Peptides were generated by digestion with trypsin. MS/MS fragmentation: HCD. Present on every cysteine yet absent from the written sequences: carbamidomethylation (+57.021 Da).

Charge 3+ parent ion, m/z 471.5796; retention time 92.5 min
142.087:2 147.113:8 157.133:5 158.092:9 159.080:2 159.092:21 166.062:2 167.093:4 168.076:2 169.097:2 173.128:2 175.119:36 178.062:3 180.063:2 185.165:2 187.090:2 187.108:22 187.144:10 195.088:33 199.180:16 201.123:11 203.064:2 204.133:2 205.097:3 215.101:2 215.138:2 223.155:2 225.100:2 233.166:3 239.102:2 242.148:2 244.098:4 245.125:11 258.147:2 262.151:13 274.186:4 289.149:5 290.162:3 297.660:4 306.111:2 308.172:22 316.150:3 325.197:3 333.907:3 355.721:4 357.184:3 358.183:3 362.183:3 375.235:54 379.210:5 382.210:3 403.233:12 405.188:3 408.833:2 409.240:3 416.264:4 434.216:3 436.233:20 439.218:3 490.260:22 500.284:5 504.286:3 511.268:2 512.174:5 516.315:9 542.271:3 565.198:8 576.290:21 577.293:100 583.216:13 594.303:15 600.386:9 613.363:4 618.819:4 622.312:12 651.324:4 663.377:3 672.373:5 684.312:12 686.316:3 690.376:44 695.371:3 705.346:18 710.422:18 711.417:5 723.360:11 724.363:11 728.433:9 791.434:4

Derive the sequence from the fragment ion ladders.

Neutral precursor mass: 1411.717 Da, from m/z 471.5796 at charge 3+.

y ions, from the C-terminus, starting at water plus a proton (19.018):
y1 175.119: +156.101 = R
y2 262.151: +87.032 = S
y3 375.235: +113.084 = L/I
y4 490.260: +115.025 = D
y5 577.293: +87.033 = S
y6 690.376: +113.083 = L/I
y7 791.434: +101.058 = T
Taking the last y ion from MH+ leaves 621.29 = a gap that this step does not resolve

The b series goes from the N-terminus, and its starting value is a proton (1.007):
b2 195.088: +194.081 = possibly G + H (order not shown)
b3 308.172: +113.084 = L/I
b4 436.233: +128.061 = Q
b5 622.312: +186.079 = W
b6 723.360: +101.048 = T

Sequence with mass gaps: {194.081}LQWTLSDLSR. L is written for L/I.

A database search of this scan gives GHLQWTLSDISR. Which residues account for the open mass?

- GH: calculated 194.080, observed 194.081
Whole peptide: calculated 1411.721 Da, measured 1411.717.

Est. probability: 99%
Matched peaks: 175.119: y1, 262.151: y2, 375.235: y3, 490.260: y4, 577.293: y5, 289.149: y5^2+, 690.376: y6, 791.434: y7, 195.088: b2, 308.172: b3, 436.233: b4, 622.312: b5, 723.360: b6, 362.183: b6^2+, 576.290: b10^2+, 158.092: y1-NH3, 245.125: y2-NH3, 672.373: y6-H2O, 290.162: b3-H2O, 705.346: b6-H2O, 167.093: a2, 173.128: int(LS-CO), 187.144: int(TL-CO), 201.123: int(LS), 215.138: int(TL), 242.148: int(LQ), 316.150: int(LSD), 379.210: int(HLQ), 159.092: imm W